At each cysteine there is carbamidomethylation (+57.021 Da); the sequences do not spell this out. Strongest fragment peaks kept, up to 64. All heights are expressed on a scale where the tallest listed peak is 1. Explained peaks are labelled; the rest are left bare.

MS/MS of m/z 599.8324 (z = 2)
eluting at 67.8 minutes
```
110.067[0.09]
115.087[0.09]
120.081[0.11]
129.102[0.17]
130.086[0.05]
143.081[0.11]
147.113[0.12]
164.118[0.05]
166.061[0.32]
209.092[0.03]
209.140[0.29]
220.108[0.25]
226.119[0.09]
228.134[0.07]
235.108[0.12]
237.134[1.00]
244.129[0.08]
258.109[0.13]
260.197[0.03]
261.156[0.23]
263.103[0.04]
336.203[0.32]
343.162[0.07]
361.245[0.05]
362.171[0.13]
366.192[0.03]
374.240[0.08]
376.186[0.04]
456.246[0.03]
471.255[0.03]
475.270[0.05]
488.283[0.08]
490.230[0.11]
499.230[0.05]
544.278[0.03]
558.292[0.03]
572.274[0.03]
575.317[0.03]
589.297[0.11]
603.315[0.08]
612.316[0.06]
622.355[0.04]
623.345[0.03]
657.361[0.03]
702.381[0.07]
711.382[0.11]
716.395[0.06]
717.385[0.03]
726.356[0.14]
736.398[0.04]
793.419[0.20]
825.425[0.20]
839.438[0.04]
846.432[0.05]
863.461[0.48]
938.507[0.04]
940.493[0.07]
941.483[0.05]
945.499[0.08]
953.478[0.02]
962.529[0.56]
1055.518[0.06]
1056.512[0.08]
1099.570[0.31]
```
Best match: not identified
Observed mass: 1197.650 Da

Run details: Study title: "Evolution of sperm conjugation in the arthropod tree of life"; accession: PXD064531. Sample conditions: organism: Cuerna striata; material: spermatostyles (pooled from several males); extract: SDS-PAGE gel slice, in-gel tryptic digest; fraction: gel slice 2. The proteins had been digested by trypsin. Note that the instrument was Orbitrap Fusion Lumos.